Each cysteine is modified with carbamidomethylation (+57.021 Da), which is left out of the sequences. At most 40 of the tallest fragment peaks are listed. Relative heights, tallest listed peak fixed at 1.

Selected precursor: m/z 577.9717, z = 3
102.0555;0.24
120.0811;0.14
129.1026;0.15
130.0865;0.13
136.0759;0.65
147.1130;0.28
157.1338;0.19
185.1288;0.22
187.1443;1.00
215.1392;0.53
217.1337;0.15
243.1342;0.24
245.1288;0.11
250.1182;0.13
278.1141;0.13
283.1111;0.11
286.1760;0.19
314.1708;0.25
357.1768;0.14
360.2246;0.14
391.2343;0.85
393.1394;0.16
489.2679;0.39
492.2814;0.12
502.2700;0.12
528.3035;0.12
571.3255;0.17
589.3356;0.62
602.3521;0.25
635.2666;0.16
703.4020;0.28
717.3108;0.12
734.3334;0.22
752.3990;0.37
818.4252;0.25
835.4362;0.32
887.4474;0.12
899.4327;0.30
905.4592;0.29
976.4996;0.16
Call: TIALEVEASDTIENVK [confident]
PTMs: none; Molecular formula: C74H126N18O29; Theoretical neutral mass: 1730.8938 Da; Matched intensity: 47%; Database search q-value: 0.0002; Source protein: Ubiquitin-ribosomal protein eL40 fusion protein (P21899); Measured neutral mass: 1730.893 Da; Order not fixed by the main ion series: T1-I2, L4-E5, V6-E7, N14-V15
Fragment ions:
147.1130	y1
360.2246	y3
489.2679	y4
602.3521	y5
703.4020	y6
818.4252	y7
905.4592	y8
976.4996	y9
215.1392	b2
286.1760	b3
528.3035	b5
129.1026	y1-H2O
130.0865	y1-NH3
887.4474	y8-H2O
187.1443	a2
314.1708	int. ALE
357.1768	int. IEN
102.0555	imm E

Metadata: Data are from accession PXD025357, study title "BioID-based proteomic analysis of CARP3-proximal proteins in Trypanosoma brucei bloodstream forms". Biological source: Trypanosoma brucei. Sample conditions: material: cells; time: bloodstream form. Proteolysis was carried out with trypsin. Recorded on Q Exactive. These are deconvoluted peaks, so an ion of higher charge, the precursor included, can appear at its 1+ m/z.